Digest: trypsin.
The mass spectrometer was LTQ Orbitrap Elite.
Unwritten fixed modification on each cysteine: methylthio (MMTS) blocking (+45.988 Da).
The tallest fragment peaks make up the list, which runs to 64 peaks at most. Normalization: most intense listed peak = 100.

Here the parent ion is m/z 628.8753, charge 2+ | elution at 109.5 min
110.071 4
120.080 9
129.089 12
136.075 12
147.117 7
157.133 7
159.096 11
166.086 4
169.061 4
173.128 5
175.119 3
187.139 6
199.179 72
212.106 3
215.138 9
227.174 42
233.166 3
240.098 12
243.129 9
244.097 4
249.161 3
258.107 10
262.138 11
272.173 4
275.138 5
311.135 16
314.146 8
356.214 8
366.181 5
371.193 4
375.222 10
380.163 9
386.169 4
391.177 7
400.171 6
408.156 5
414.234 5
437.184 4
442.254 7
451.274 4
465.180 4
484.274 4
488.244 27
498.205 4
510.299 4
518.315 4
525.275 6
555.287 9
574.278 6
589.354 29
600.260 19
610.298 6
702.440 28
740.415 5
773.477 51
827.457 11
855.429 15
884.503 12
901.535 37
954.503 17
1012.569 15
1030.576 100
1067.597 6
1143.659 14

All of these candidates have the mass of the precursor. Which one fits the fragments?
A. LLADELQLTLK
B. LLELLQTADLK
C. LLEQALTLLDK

C fits best. Matched ions (b and y): 3 for A, 7 for B and 12 for C.

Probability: 99%
Interpreted peaks:
ion	m/z
a(2)	199.179
internal LT	215.138
b(2)	227.174
internal EQ-H2O	240.098
internal EQ	258.107
y(2)	262.138
b(3)	356.214
internal LEQ	371.193
y(3)	375.222
internal QALT	414.234
y(8)++	451.274
b(4)	484.274
y(5)	589.354
y(6)	702.440
y(7)	773.477
y(8)-NH3	884.503
y(8)	901.535
y(9)-H2O	1012.569
y(9)	1030.576
y(10)	1143.659